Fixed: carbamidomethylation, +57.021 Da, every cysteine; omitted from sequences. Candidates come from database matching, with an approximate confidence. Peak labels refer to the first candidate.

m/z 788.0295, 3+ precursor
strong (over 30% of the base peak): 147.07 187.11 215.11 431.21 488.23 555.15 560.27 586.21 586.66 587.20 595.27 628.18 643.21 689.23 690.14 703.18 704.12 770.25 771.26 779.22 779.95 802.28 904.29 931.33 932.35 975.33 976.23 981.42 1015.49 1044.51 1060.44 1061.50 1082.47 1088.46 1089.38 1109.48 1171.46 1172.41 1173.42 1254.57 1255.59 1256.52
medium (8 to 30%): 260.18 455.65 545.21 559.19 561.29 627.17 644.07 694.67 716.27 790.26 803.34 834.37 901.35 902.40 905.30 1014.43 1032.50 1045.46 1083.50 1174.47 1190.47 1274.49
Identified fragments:
  431.21 y3 +QQR
  560.27 y4 +E
  689.23 y5 +E
  802.28 y6 +L
  931.33 y7 +E
  1060.44 y8 +E
  1274.49 y10 +TL
  694.67 y11²⁺ +L
  545.21 b6
  904.29 b9 +DED
  975.33 b10 +A
  488.23 b10²⁺
  1088.46 b11 +L
  595.27 b12²⁺ +T
  716.27 b14²⁺ +LE
  902.40 b17²⁺ +ELE
  771.26 b8-H2O
  586.21 b12-H2O²⁺
  803.34 y6+i
  905.30 b9+i
  932.35 y7+i
  976.23 b10+i
  1089.38 b11+i
Rank 1: PAASAM[Oxidation]DEDALTLEELEEQQR - fairly high
Chemical formula: C96H156N26O41S
Bond coverage: 11 of 20
Neutral mass: 2361.067 Da
Order not fixed by the main ion series: P1-M6, D7-D9, Q19-R21

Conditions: Species sampled: Mus musculus. The digesting enzyme was trypsin. The peptide ions were fragmented by HCD; the mass spectrometer was Orbitrap Fusion Lumos. Low-resolution MS/MS; allow 0.5 m/z on fragment masses.